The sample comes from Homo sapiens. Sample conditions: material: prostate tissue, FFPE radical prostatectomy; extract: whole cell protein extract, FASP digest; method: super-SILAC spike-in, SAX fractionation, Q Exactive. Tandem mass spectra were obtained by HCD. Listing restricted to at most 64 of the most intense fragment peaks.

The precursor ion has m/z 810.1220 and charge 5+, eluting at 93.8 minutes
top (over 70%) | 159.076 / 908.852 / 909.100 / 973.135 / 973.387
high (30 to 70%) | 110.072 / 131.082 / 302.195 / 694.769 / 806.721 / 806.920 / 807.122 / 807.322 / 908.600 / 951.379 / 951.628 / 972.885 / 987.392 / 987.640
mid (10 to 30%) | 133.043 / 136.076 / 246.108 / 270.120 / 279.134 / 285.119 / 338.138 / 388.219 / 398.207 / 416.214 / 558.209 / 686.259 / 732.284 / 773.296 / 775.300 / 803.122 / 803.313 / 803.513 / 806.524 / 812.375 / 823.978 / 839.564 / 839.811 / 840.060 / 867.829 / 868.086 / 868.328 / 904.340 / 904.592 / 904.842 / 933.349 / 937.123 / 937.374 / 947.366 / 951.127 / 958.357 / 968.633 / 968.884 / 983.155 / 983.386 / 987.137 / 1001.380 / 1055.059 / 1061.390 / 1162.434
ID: TGSGLYLGHC[+57.0215]ELC[+57.0215]EC[+57.0215]N[+0.9840]GHSDLC[+57.0215]HPETGAC[+57.0215]SQC[+57.0215]QHN, fairly high, 85%; else another sequence or form, very low, 15%
Calculated mass: 4045.5601 Da | Precursor mass error: +3.3 ppm | Explained intensity: 36% | Bond coverage: 11 of 34 | Species: Homo sapiens
Peak assignments: b2 at 159.076, y12^2+ at 694.769, parent-NH3^5+ isotope at 806.920, parent-NH3^5+ 2nd isotope at 807.122, parent-NH3^5+ at 806.721, a2 at 131.082, parent-NH3^5+ 3rd isotope at 807.322, imm. H at 110.072, b3 at 246.108, y2 at 270.120, imm. Y at 136.076, a5 at 388.219, y6 at 773.296, parent-H2O^5+ at 806.524, y19^3+ at 732.284, y4 at 558.209, y10 at 1162.434, b4-H2O at 285.119, b5-H2O at 398.207, b5 at 416.214, y9 at 1061.390, imm. C(cam) at 133.043, y21^3+ at 823.978